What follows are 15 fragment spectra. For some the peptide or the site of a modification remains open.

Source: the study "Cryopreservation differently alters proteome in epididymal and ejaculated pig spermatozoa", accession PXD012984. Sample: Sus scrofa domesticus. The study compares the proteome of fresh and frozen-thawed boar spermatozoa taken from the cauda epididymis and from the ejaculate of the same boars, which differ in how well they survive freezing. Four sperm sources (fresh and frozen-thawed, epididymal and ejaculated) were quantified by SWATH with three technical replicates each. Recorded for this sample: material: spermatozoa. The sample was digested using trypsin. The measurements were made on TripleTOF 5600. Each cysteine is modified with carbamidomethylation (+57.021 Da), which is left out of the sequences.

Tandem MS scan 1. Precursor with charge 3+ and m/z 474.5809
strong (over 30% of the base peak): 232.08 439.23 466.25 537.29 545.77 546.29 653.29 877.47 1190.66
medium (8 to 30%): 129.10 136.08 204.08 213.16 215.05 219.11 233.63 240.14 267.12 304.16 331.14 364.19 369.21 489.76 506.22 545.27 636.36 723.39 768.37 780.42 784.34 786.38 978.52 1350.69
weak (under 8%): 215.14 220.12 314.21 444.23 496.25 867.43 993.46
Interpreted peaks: 369.21 (y3), 466.25 (y4), 233.63 (y4^2+), 537.29 (y5), 636.36 (y6), 723.39 (y7), 780.42 (y8), 877.47 (y9), 439.23 (y9^2+), 978.52 (y10), 489.76 (y10^2+), 546.29 (y11^2+), 1190.66 (y12), 1350.69 (y13), 232.08 (b2), 331.14 (b3), 444.23 (b4), 545.27 (b5), 786.38 (b8), 768.37 (b8-H2O), 867.43 (b9-H2O), 204.08 (a2), 213.16 (internal VI), 314.21 (internal VIT)
Interpretation: ACVITPGSVAPGHR
Confidence: 99%
Stretches of unproven order: G12-R14

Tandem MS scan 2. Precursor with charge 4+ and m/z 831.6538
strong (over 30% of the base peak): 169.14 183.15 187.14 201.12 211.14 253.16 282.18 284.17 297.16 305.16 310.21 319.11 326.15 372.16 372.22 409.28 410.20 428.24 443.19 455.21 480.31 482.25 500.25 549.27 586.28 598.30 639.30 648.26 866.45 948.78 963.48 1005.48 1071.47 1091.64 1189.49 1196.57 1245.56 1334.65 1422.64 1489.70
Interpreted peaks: 1071.47 (y9), 648.26 (y11^2+), 1422.64 (y25^2+), 948.78 (y25^3+), 1005.48 (y27^3+), 310.21 (b3), 409.28 (b4), 326.15 (internal SHT), 455.21 (internal PEDL)
Interpretation: VPLVAPEDLRDDIIENAPASHTEEYSGEEK
Confidence: 60%

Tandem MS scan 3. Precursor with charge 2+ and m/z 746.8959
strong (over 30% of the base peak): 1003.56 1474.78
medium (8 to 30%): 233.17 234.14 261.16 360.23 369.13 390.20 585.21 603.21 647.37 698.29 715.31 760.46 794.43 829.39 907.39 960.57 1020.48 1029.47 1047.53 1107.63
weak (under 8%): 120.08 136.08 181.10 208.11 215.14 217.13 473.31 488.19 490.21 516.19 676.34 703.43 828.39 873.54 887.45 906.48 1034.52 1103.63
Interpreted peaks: 234.14 (y2), 647.37 (y6), 760.46 (y7), 873.54 (y8), 960.57 (y9), 1107.63 (y10), 208.11 (b2-H2O), 369.13 (b3-NH3), 516.19 (b4-NH3), 715.31 (b6-H2O), 829.39 (b7-NH3), 1029.47 (b9-H2O), 120.08 (F immonium)
Interpretation: QPCFSLISNLVSK
Confidence: 99%
Stretches of unproven order: Q1-C3, S8-V11, S12-K13

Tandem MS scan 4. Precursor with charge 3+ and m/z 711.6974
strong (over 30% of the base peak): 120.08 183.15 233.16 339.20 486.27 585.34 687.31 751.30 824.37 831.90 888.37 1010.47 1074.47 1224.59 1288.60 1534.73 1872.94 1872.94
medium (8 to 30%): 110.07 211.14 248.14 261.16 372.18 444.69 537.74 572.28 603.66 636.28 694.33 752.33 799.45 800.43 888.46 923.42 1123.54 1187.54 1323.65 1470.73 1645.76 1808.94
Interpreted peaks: 636.28 (y5), 751.30 (y6), 888.37 (y7), 444.69 (y7^2+), 1074.47 (y9), 537.74 (y9^2+), 1187.54 (y10), 1288.60 (y11), 694.33 (y12^2+), 1534.73 (y13), 831.90 (y14^2+), 888.46 (y15^2+), 1872.94 (y16), 261.16 (b2), 572.28 (y5-CH4SO), 687.31 (y6-CH4SO), 824.37 (y7-CH4SO), 1010.47 (y9-CH4SO), 1224.59 (y11-CH4SO), 1470.73 (y13-CH4SO), 1645.76 (y14-NH3), 1808.94 (y16-CH4SO), 233.16 (a2), 211.14 (internal LP), 339.20 (internal PLQ), 486.27 (internal PLQF), 585.34 (internal PLQFV), 110.07 (H immonium), 120.08 (F immonium)
Interpretation: FLPLQFVTLSVHDAENM[+15.9949]R
Confidence: 99%
Stretches of unproven order: F1-L2, S10-V11, A14-R18

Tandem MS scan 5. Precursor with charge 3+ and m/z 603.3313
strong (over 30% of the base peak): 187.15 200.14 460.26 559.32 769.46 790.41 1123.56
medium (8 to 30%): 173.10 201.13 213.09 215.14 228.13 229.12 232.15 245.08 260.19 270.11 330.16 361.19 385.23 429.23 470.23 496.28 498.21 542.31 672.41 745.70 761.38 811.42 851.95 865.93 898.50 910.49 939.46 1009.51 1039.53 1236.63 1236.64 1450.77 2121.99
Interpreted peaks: 361.19 (y3), 460.26 (y4), 559.32 (y5), 672.41 (y6), 769.46 (y7), 385.23 (y7^2+), 898.50 (y8), 215.14 (b2), 330.16 (b3), 429.23 (b4), 542.31 (b5), 811.42 (b8), 910.49 (b9), 1039.53 (b10), 187.15 (a2), 213.09 (internal PD)
Interpretation: TLDVLPDGVEPLVVEGR
Confidence: 99%
Stretches of unproven order: T1-L2, P6-G8, E15-R17

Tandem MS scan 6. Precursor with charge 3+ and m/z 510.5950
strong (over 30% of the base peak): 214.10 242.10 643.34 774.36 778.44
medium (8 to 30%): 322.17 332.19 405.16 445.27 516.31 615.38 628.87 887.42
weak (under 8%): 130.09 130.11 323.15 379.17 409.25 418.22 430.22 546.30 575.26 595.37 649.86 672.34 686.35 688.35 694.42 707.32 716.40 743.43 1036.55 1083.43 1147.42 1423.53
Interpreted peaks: 546.30 (y4), 643.34 (y5), 322.17 (y5^2+), 418.22 (b3), 774.36 (b7), 887.42 (b8), 379.17 (b7-NH3^2+)
Interpretation: FRNPSGDIPLEER
Confidence: 90%
Stretches of unproven order: F1-N3, P4-D7, L10-R13

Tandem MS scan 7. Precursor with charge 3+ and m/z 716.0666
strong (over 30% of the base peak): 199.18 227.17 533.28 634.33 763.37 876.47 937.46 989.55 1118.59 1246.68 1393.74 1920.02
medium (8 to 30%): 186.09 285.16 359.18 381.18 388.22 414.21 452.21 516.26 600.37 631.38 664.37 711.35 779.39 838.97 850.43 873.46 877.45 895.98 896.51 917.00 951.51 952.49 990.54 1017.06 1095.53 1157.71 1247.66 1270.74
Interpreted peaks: 533.28 (y4), 634.33 (y5), 763.37 (y6), 876.47 (y7), 989.55 (y8), 1118.59 (y9), 1246.68 (y10), 1393.74 (y11), 838.97 (y14^2+), 895.98 (y15^2+), 1920.02 (y16), 1017.06 (y17^2+), 227.17 (b2), 1270.74 (b11), 516.26 (y4-NH3), 951.51 (y16-H2O^2+), 199.18 (a2)
Interpretation: ILENGLLFKELLETPNFR
Confidence: 99%
Stretches of unproven order: G5-L7, P15-R18

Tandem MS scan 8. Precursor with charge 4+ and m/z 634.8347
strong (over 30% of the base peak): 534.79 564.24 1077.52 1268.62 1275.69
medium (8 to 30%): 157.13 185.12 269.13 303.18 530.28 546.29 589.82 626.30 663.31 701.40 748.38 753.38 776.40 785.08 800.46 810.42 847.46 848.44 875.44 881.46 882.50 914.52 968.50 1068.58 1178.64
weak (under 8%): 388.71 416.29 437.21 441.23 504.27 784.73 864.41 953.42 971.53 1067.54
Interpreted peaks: 546.29 (y4), 881.46 (y7), 441.23 (y7^2+), 968.50 (y8), 1178.64 (y10), 589.82 (y10^2+), 1275.69 (y11), 784.73 (y21^3+), 157.13 (a2), 663.31 (internal PEEHAV)
Interpretation: IAPEEHAVLVSDPPLSPHTNREK
Confidence: 90%
Stretches of unproven order: I1-A2, P3-D12, P14-L15, P17-T19, N20-K23

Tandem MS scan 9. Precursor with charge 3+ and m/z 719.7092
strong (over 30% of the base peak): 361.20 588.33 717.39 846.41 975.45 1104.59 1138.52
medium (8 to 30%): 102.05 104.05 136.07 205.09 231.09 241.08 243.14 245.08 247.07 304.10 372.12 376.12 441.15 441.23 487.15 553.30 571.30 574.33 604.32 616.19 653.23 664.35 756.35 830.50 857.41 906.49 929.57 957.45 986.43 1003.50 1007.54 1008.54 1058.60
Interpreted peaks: 604.32 (y5), 830.50 (y7), 929.57 (y8), 1058.60 (y9), 231.09 (b2), 857.41 (b8), 986.43 (b9), 102.05 (E immonium)
Interpretation: TEKDPGTQELEVLIDTIQK
Confidence: 90%
Stretches of unproven order: T1-E2, K3-Q8, D15-K19

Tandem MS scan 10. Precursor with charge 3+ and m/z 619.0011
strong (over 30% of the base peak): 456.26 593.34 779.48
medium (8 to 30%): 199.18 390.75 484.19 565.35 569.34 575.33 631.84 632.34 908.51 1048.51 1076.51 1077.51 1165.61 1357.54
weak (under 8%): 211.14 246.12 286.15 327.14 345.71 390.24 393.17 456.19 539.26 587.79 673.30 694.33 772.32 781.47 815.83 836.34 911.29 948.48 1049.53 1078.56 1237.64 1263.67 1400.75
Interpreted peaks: 456.26 (y4), 569.34 (y5), 779.48 (y7), 390.24 (y7^2+), 908.51 (y8), 1165.61 (y10), 631.84 (y11^2+), 286.15 (b2), 593.34 (b5), 345.71 (b6^2+), 1076.51 (b9), 575.33 (b5-H2O), 565.35 (a5), 211.14 (internal PL), 484.19 (internal PPCE), 694.33 (internal PLPPCE)
Interpretation: ERPPLPPCEPLLPSPR
Confidence: 90%
Stretches of unproven order: E1-R2, P3-L5, P7-C8, P10-L11, P13-R16

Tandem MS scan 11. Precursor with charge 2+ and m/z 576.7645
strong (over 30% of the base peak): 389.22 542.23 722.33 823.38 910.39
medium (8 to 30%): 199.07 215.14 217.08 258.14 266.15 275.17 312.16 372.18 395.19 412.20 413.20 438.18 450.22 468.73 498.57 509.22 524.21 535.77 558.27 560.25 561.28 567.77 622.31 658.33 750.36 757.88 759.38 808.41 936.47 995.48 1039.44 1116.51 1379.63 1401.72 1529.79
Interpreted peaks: 438.18 (y3), 509.22 (y4), 622.31 (y5), 750.36 (y6), 910.39 (y7), 1039.44 (y8), 215.14 (a2), 567.77 (prec-H2O^2+)
Interpretation: IECQLACMK
Confidence: 99%
Stretches of unproven order: C7-K9

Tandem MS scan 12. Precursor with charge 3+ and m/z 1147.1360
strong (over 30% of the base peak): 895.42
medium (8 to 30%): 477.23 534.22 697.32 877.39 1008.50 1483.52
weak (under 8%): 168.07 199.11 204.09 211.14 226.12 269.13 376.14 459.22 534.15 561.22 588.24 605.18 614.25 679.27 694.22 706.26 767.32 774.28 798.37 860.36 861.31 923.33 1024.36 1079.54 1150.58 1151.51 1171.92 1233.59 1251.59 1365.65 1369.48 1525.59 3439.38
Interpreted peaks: 477.23 (y4), 697.32 (y6), 798.37 (y7), 895.42 (y8), 1008.50 (y9), 1079.54 (y10), 1150.58 (y11), 1365.65 (y13), 923.33 (b7), 1024.36 (b8), 1369.48 (b11), 1483.52 (b12), 459.22 (y4-H2O), 877.39 (y8-H2O), 1171.92 (b20-H2O^2+), 199.11 (internal PT), 211.14 (internal IP), 534.15 (internal DCEE), 534.22 (internal PTGYD)
Interpretation: TKDCEECTCGQNAISCCNTAAIPTGYDTNK
Confidence: 90%
Stretches of unproven order: T1-C7, C9-Q11, A13-C17, N18-T19, G25-Y26, D27-K30

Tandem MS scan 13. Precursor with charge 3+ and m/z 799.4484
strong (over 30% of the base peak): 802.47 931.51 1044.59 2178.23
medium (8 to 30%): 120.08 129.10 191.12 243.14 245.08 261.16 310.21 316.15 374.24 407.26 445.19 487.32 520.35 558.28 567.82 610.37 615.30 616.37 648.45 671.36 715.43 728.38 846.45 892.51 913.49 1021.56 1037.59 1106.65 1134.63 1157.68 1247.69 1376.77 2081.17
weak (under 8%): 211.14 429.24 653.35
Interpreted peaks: 261.16 (y2), 374.24 (y3), 487.32 (y4), 616.37 (y5), 715.43 (y6), 802.47 (y7), 931.51 (y8), 1044.59 (y9), 1157.68 (y10), 2081.17 (y18), 2178.23 (y19), 129.10 (y1-H2O), 913.49 (y8-H2O), 211.14 (internal PL), 310.21 (internal PLV), 316.15 (internal ESV), 407.26 (internal PPLV), 445.19 (internal ESVE), 520.35 (internal PPLVI), 648.45 (internal PPLVIK), 120.08 (F immonium)
Interpretation: FAPPLVIKEDEILESVEIINK
Confidence: 99%
Stretches of unproven order: F1-A2, P4-E11, N20-K21

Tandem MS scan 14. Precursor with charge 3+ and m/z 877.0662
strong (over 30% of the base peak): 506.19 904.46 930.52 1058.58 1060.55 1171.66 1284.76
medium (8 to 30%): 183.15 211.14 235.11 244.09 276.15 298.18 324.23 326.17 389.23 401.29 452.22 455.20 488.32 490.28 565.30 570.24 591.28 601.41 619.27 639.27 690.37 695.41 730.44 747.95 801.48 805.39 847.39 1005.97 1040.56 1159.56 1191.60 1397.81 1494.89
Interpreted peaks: 276.15 (y2), 389.23 (y3), 490.28 (y4), 690.37 (y6), 805.39 (y7), 904.46 (y8), 1060.55 (y10), 1191.60 (y11), 1005.97 (y18^2+), 506.19 (b4), 619.27 (b5), 235.11 (a2), 591.28 (a5), 324.23 (internal LPI), 326.17 (internal DLP), 570.24 (internal PIDED)
Interpretation: DFQDLPIDEDSYMGVVDEATLEK
Confidence: 90%
Stretches of unproven order: D1-D4, P6-Y12, G14-V15, E18-A19, E22-K23

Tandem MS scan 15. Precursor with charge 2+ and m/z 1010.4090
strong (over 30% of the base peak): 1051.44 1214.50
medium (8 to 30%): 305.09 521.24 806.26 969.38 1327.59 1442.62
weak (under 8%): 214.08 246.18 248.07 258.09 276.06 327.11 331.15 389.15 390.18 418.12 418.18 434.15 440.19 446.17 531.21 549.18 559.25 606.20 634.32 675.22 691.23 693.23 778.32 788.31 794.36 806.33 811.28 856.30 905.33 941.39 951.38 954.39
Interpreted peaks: 246.18 (y2), 521.24 (y4), 634.32 (y5), 794.36 (y6), 954.39 (y7), 1051.44 (y8), 1214.50 (y9), 1327.59 (y10), 1442.62 (y11), 248.07 (b2), 305.09 (b3), 418.18 (b4), 693.23 (b6), 806.33 (b7), 969.38 (b8), 675.22 (b6-H2O), 788.31 (b7-H2O), 951.38 (b8-H2O), 390.18 (a4), 778.32 (a7), 941.39 (a8), 258.09 (internal PC), 276.06 (internal CD), 331.15 (internal CGL), 389.15 (internal LCD), 418.12 (internal PCC), 434.15 (internal CCL), 446.17 (internal GLCD), 531.21 (internal PCCL), 549.18 (internal CLCD)
Interpretation: SCGLCDLYPCCLCDVK
Confidence: 99%
Stretches of unproven order: S1-C2, C13-D14, V15-K16